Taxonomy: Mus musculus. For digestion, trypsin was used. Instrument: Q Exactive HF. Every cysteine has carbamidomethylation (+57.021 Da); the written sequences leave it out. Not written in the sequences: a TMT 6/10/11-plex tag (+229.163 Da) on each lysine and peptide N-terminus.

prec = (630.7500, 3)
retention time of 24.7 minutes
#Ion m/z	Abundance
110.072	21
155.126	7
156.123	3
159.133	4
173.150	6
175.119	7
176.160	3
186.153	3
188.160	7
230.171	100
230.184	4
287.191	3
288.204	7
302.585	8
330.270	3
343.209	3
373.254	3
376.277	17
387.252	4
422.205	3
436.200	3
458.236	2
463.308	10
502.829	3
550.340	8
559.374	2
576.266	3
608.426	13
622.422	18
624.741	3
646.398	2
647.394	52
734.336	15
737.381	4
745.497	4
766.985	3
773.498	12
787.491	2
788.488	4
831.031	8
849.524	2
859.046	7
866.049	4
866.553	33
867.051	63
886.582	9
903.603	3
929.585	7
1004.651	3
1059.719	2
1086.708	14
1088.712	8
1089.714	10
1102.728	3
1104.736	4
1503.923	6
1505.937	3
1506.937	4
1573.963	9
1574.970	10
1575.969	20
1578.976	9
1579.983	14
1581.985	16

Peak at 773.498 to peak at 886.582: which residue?
Gap 113.084: leucine or isoleucine (L/I), residue mass 113.084.

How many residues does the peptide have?
9 residues long.

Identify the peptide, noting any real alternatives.
GKEIKPSSK
P(correct): 99%
Lower-ranked matches: -

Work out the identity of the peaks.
{"tag ion": 230.171, "b1": 287.191, "y1": 376.277, "b3 2+": 387.252, "y2": 463.308, "y5 2+": 502.829, "y3": 550.340, "y6 2+": 559.374, "b5 2+": 622.422, "precursor-H2O 3+": 624.741, "y4": 647.394, "a3": 745.497, "b3": 773.498, "b4": 886.582, "y5": 1004.651}